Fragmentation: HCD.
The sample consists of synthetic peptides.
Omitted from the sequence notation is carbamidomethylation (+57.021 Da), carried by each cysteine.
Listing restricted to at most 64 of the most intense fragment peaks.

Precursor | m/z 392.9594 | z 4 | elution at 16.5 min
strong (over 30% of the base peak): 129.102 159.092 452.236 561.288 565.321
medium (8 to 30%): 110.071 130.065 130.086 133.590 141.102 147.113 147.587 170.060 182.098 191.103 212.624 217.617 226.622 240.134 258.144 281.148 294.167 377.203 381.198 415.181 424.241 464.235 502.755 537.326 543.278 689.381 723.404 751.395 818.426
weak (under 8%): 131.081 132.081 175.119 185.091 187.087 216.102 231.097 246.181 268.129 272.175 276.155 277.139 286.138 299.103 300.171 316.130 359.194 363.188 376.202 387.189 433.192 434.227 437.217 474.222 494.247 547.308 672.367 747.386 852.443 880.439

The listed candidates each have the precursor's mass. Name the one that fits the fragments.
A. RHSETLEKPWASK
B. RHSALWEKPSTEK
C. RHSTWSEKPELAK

The answer is RHSALWEKPSTEK, option B. How many b and y ions match? 5 for A, 19 for B and 5 for C.

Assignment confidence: 0.99
What each peak is:
m/z 110.07: immonium H
m/z 129.10: y1-H2O
m/z 130.09: y1-NH3
m/z 147.11: y1
m/z 147.59: b2++
m/z 159.09: immonium W
m/z 182.10: b3-H2O++
m/z 185.09: internal-PS
m/z 191.10: b3++
m/z 217.62: b4-H2O++
m/z 226.62: b4++
m/z 231.10: internal-TE
m/z 258.14: y2-H2O
m/z 268.13: internal-PST-H2O
m/z 272.18: internal-LW-CO
m/z 276.16: y2
m/z 277.14: b2-NH3
m/z 281.15: y5++
m/z 286.14: internal-PST
m/z 294.17: b2
m/z 300.17: internal-LW
m/z 316.13: internal-WE
m/z 359.19: y3-H2O
m/z 363.19: b3-H2O
m/z 376.20: b6++
m/z 377.20: y3
m/z 381.20: b3
m/z 415.18: internal-PSTE
m/z 424.24: a4
m/z 434.23: b4-H2O
m/z 452.24: b4
m/z 464.24: y4
m/z 494.25: y8-NH3++
m/z 502.76: y8++
m/z 537.33: a5
m/z 543.28: y5-H2O
m/z 547.31: b5-H2O
m/z 561.29: y5
m/z 565.32: b5
m/z 689.38: y6
m/z 723.40: a6
m/z 751.40: b6
m/z 818.43: y7
m/z 852.44: a7
m/z 880.44: b7